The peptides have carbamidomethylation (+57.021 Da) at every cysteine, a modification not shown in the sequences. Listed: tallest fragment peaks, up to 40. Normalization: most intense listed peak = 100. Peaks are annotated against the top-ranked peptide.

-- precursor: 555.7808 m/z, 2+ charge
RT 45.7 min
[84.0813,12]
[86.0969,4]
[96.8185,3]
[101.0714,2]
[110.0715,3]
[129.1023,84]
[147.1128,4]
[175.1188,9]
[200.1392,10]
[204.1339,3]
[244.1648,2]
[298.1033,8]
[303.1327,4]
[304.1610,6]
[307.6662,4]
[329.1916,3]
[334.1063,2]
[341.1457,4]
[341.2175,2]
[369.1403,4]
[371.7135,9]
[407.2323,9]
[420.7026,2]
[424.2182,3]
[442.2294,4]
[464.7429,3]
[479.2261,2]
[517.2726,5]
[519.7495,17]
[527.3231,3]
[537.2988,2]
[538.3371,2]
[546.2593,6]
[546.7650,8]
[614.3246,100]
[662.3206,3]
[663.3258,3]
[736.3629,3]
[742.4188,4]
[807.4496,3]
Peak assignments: 175.1188 (y1); 329.1916 (y3); 517.2726 (y5); 614.3246 (y6); 307.6662 (y6^2+); 742.4188 (y7); 371.7135 (y7^2+); 407.2323 (y8^2+); 464.7429 (y9^2+); 298.1033 (b3); 369.1403 (b4); 479.2261 (b5-H2O); 341.1457 (a4); 200.1392 (int. AK); 84.0813 (immonium K-NH3); 101.0714 (immonium Q)
Suggested sequence: (pyro)-QADAKPSTGPR (99%)
Modified residues: cyclisation to pyroglutamate on the N-terminus | Chemical formula: C46H75N15O17 | Monoisotopic mass: 1109.5465 Da | Mass error: +0.5 ppm | Backbone bonds with an ion: 7 of 10 | Observed mass: 1109.547 Da | Residues whose order the peaks leave open: Q1-A2, S7-T8, G9-P10

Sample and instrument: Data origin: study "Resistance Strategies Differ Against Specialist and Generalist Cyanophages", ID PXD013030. Recorded for this sample: organism: Synechococcus; treatment: cyanophage infection. Proteolytic enzyme: trypsin. MS/MS on Q Exactive, fragmentation by HCD.